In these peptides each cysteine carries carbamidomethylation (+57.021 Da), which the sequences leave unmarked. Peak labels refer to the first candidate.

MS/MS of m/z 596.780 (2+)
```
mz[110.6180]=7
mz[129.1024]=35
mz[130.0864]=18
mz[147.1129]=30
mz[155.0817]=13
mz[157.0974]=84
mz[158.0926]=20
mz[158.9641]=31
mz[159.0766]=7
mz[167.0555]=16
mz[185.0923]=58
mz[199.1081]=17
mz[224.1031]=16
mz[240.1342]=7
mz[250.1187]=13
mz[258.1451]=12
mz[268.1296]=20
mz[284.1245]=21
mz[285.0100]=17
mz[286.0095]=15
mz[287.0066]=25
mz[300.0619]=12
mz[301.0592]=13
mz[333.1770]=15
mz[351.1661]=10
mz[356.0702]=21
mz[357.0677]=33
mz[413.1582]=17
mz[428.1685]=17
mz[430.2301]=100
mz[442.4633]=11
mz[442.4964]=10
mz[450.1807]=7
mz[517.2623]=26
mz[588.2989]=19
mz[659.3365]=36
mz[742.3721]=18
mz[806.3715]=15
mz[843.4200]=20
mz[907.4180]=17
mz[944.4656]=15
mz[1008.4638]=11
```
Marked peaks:
147.1129	y1
333.1770	y3
430.2301	y4
517.2623	y5
588.2989	y6
659.3365	y7
806.3715	y8
907.4180	y9
1008.4638	y10
185.0923	b2
129.1024	y1-H2O
130.0864	y1-NH3
742.3721	y8-CH4SO
843.4200	y9-CH4SO
944.4656	y10-CH4SO
268.1296	b3-H2O
157.0974	a2
258.1451	a3
155.0817	int(PG)
159.0766	int(AS)
199.1081	int(PT)
284.1245	int(PGE)
Candidates, best first:
* SPTTM[Oxidation]AASPGEK - confident, 99%
Mods: oxidation on M5; Chemical formula: C48H81N13O20S; Theoretical neutral mass: 1191.5442 Da; Matched intensity: 66%; Backbone bonds with an ion: 9 of 11; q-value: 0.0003; Measured neutral mass: 1191.545 Da; Order not shown by the fragments: S1-P2, G10-E11

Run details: Derived from Rattus norvegicus. Conditions of this sample: method: nanoLC-MS/MS, data-dependent acquisition, label-free. Digest: trypsin.